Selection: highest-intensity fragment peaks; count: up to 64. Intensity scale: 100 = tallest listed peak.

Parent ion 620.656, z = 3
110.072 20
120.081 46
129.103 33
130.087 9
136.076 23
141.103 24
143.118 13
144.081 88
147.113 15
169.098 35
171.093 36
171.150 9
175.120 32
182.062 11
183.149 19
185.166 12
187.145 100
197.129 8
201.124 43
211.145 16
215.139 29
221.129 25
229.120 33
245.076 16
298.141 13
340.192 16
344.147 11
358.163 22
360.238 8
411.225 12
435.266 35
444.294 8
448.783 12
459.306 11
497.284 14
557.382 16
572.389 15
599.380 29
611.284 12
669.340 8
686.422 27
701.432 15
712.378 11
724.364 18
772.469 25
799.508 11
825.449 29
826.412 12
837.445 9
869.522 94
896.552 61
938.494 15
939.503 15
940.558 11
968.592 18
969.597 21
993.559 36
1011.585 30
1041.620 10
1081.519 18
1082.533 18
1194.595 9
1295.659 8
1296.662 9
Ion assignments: y_1-H2O+ = 129.10 | y_1-NH3+ = 130.09 | a_2+ = 141.10 | y_1+ = 147.11 | b_2+ = 169.10 | b_7+ = 669.34 | y_16-H2O++ = 837.45 | b_13+ = 1295.66 | b_13+ isotope = 1296.66
ID: APAGSWVLIEGVDASIM(ox)K
Certainty: 0.60

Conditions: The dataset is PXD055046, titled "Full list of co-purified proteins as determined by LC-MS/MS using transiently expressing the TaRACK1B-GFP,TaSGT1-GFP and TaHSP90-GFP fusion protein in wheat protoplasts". The sample material stems from Triticum aestivum. Protoplasts harvested 16 h after transfection, lysed, immunoprecipitated on beads, glycine elution; SDS lysis, overnight trypsin digestion, C18 desalting; nanoLC (Easy nLC) Q Exactive LC-MS/MS, data-dependent acquisition. Digested with trypsin. Fragmentation: HCD.